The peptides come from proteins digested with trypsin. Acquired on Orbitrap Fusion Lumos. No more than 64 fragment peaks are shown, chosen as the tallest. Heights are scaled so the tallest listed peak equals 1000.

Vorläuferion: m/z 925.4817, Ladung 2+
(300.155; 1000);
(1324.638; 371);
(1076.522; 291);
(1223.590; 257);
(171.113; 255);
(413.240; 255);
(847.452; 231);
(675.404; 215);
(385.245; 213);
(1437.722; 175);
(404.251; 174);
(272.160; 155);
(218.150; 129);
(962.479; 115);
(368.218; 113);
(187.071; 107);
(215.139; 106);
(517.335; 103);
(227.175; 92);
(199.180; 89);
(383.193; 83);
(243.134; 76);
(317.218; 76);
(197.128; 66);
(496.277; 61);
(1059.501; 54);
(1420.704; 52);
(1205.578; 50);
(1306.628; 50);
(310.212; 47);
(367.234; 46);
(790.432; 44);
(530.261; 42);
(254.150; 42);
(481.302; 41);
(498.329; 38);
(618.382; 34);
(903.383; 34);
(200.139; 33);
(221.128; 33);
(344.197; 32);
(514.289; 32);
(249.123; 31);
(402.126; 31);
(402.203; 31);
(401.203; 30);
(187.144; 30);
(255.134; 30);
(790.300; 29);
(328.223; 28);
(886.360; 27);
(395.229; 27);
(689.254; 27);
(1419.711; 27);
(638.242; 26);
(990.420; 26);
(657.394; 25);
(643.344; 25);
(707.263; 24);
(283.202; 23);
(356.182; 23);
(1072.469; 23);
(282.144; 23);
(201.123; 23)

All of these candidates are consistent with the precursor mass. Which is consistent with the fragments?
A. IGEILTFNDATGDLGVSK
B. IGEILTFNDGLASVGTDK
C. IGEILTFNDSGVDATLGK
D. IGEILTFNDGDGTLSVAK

Answer: D, IGEILTFNDGDGTLSVAK.

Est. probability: 99%
Assignments:
m/z 171.11: b2
m/z 187.07: internal GE
m/z 187.14: internal LT-CO
m/z 197.13: internal LT-H2O
m/z 199.18: internal IL-CO
m/z 200.14: y2-H2O
m/z 201.12: y2-NH3
m/z 215.14: internal LT
m/z 218.15: y2
m/z 221.13: internal TF-CO
m/z 227.18: internal IL
m/z 243.13: internal EI
m/z 249.12: internal TF
m/z 272.16: a3
m/z 282.14: b3-H2O
m/z 300.16: b3
m/z 310.21: internal ILT-H2O
m/z 317.22: y3
m/z 328.22: internal ILT
m/z 385.25: a4
m/z 395.23: b4-H2O
m/z 402.13: internal NDGD
m/z 404.25: y4
m/z 413.24: b4
m/z 517.34: y5
m/z 618.38: y6
m/z 657.39: y7-H2O
m/z 675.40: y7
m/z 790.43: y8
m/z 847.45: y9
m/z 962.48: y10
m/z 1059.50: y11-NH3
m/z 1076.52: y11
m/z 1205.58: y12-H2O
m/z 1223.59: y12
m/z 1306.63: y13-H2O
m/z 1324.64: y13
m/z 1419.71: y14-H2O
m/z 1420.70: y14-NH3
m/z 1437.72: y14